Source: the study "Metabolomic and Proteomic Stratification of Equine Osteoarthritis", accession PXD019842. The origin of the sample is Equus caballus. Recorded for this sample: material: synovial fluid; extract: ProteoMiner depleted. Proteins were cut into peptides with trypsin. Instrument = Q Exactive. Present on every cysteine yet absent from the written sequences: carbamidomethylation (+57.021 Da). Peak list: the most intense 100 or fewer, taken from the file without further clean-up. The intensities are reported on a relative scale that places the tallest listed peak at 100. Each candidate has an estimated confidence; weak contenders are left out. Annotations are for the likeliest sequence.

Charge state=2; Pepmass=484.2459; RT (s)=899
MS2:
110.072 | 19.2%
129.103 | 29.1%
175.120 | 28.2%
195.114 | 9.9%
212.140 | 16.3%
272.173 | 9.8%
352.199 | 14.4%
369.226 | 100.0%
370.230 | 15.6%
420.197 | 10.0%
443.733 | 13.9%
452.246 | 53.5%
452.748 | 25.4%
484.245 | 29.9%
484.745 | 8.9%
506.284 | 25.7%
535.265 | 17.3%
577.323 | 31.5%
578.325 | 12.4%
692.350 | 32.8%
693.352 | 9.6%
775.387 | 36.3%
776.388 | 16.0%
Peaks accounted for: 175.120 y1 +R | 272.173 y2 +P | 369.226 y3 +P | 506.284 y4 +H | 577.323 y5 +A | 692.350 y6 +D | 420.197 y7^2 +M[Oxidation] | 352.199 y3-NH3 | 775.387 y7-CH4SO | 212.140 b2-CH4SO | 535.265 b5-CH4SO | 452.246 precursor-CH4SO^2 | 484.245 precursor^2 | 195.114 int PP | 110.072 immonium H | 370.230 y3+i | 452.748 precursor-CH4SO^2+i | 484.745 precursor^2+i | 578.325 y5+i | 693.352 y6+i | 776.388 y7-CH4SO+i
What it could be:
1. KM[Oxidation]DAHPPR [very strong]
Calculated monoisotopic mass: 966.4705 Da; Error: +6.9 ppm; Intensity explained: 92%; Cleavages seen: 7 of 7; Neutral mass: 966.477 Da; Order not fixed by the main ion series: none